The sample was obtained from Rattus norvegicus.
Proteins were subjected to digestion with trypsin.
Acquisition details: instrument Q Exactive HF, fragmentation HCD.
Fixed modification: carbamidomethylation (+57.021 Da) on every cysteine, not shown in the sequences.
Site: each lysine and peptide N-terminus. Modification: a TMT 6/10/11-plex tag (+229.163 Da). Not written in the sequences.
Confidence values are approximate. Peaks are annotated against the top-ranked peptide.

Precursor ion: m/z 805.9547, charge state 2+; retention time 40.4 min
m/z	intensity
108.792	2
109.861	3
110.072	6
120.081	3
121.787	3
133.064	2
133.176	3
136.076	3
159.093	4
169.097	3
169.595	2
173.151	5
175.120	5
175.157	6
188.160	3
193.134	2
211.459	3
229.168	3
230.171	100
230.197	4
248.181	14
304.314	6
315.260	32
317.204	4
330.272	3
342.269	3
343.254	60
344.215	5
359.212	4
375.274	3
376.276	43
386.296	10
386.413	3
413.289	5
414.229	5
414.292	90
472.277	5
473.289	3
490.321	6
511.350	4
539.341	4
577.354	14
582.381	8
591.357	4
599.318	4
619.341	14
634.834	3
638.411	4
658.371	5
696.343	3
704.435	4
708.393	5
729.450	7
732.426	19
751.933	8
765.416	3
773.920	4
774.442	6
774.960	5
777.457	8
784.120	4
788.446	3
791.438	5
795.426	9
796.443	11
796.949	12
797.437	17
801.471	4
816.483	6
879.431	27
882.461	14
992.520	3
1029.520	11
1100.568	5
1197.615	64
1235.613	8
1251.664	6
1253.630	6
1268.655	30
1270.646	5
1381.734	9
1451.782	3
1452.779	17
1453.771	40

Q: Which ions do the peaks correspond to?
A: 120.081 immonium F; 169.097 internal-AP; 230.171 cleaved tag; 315.260 a1; 343.254 b1; 376.276 y1; 386.296 a2; 414.292 b2; 473.289 y2-NH3; 490.321 y2; 511.350 b3; 577.354 y3; 582.381 b4; 599.318 y9(2+); 634.834 y10(2+); 708.393 y4; 729.450 b5; 795.426 y5; 796.949 precursor-H2O(2+); 797.437 precursor-NH3(2+); 816.483 b6; 882.461 y6; 1029.520 y7; 1100.568 y8; 1197.615 y9; 1235.613 b10; 1268.655 y10

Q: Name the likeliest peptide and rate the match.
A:
* IAPAFSSMSNK - 0.99